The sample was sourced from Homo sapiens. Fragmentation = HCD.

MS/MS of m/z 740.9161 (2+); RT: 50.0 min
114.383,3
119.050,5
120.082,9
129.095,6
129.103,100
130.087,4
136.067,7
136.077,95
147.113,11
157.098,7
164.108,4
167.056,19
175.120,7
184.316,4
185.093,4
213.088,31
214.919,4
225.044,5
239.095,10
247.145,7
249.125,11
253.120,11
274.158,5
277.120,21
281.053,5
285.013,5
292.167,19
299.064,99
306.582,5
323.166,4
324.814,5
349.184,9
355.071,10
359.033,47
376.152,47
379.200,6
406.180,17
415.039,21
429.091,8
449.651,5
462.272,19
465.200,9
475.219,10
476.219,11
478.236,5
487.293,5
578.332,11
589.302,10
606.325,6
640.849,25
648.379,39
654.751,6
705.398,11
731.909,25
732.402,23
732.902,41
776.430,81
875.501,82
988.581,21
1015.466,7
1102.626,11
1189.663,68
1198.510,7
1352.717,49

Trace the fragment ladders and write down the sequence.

The 2+ precursor ion, m/z 740.9161, has neutral mass 1479.818 Da.

y ions read from the C-terminal end; the starting point is water plus a proton (19.018):
y1 175.120: +156.102 = R
y3 349.184: +174.064 = perhaps S + S
y4 462.272: +113.088 = L/I
y6 648.379: +186.107 = a gap (could be S + V, in either order)
y7 776.430: +128.051 = Q
y8 875.501: +99.071 = V
y9 988.581: +113.080 = L/I
y10 1102.626: +114.045 = N
y11 1189.663: +87.037 = S
y12 1352.717: +163.054 = Y
Mass difference, last y ion to MH+: 128.11 = K

b ions, from the N-terminus, starting at a proton (1.007):
b2 292.167: +291.160 = a gap (could be K + Y, in either order)
b3 379.200: +87.033 = S
b5 606.325: +227.125 = a gap (could be A + R, or L/I + N, or Q + V, in either order)
b6 705.398: +99.073 = V

Together the steps give KYSNLVQ[186.107]L[174.064]R, with each open stretch written as its mass. L = Leu or Ile.

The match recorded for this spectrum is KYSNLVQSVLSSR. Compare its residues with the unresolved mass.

186.107 Da is SV, whose residues add up to 186.100.
174.064 Da is SS, whose residues add up to 174.064.
Whole peptide: calculated 1479.805 Da, measured 1479.818.

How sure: confident
Fragment annotation: y1 175.120; y3 349.184; y4 462.272; y6 648.379; y7 776.430; y8 875.501; y9 988.581; y10 1102.626; y11 1189.663; y12 1352.717; b2 292.167; b3 379.200; b5 606.325; b6 705.398; b2-H2O 274.158; b4-NH3 476.219; b5-NH3 589.302; a5 578.332; prec-H2O(2+) 731.909; prec-NH3(2+) 732.402; Y immonium 136.077